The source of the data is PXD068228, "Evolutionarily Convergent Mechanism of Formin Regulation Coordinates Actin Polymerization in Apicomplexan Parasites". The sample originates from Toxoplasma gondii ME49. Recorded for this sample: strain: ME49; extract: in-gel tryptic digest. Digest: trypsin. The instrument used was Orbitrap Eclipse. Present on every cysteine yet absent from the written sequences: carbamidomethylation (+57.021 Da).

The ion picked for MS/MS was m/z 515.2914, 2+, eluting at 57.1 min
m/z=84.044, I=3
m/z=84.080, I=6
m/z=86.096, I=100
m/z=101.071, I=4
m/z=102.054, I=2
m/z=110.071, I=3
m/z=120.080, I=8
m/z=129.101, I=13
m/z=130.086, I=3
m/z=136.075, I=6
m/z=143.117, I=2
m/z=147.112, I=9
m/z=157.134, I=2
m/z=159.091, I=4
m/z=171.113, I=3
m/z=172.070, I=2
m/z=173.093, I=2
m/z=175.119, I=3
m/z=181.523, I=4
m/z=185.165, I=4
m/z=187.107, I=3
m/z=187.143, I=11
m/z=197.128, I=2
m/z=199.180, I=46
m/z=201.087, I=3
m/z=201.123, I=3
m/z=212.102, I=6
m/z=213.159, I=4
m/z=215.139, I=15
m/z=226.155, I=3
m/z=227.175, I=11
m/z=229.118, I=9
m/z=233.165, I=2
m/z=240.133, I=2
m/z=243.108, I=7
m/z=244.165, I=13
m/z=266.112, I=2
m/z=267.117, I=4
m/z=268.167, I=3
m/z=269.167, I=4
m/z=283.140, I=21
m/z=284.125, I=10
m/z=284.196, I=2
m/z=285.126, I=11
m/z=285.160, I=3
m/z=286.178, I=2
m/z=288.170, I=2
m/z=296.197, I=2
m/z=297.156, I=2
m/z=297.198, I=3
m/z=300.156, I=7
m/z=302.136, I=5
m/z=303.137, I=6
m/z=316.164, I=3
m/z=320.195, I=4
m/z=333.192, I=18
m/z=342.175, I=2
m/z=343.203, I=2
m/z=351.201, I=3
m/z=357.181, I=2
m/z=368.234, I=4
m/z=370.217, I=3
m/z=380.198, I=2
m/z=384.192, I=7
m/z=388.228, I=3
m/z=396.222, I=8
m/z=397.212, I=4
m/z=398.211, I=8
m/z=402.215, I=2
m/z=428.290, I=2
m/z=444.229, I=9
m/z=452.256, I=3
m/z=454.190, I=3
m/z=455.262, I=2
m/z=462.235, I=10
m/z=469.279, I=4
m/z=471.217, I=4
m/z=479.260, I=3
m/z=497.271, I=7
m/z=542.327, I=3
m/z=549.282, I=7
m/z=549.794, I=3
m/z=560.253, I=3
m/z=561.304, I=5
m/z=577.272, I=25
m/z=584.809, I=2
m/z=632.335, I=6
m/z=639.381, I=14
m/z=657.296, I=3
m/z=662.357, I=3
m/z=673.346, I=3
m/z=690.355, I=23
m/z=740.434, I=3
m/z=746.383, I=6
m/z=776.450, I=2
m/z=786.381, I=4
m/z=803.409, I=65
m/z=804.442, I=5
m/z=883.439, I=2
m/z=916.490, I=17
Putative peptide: LLGNAVEWK
Conf.: 99%
Modifications: none | Chemical formula: C48H76N12O13 | Calculated mass: 1028.5655 Da | Precursor mass error: +2.7 ppm | Share of listed intensity explained: 52% | Bonds covered: 8 of 8 | Species: Toxoplasma gondii | Precursor neutral mass: 1028.568 Da | Residues whose order the peaks leave open: none
Assignments: L/I immonium = 86.096, y7 = 803.409, a2 = 199.180, y2 = 333.192, y8 = 916.490, y1-H2O = 129.101, b2 = 227.175, y3 = 462.235, y3-H2O = 444.229, int VE = 229.118, y1 = 147.112, int GNA = 243.108, int AVE = 300.156, K-NH3 immonium = 84.080, y6 = 746.383, y5 = 632.335, y4 = 561.304, b5 = 469.279, y7-NH3 = 786.381, W immonium = 159.091, y2-NH3 = 316.164, E-H2O immonium = 84.044, int VE-CO = 201.123, y1-NH3 = 130.086, int LG = 171.113, b5-NH3 = 452.256, E immonium = 102.054, int GN = 172.070, b3 = 284.196, int GNAV = 342.175, int LG-CO = 143.117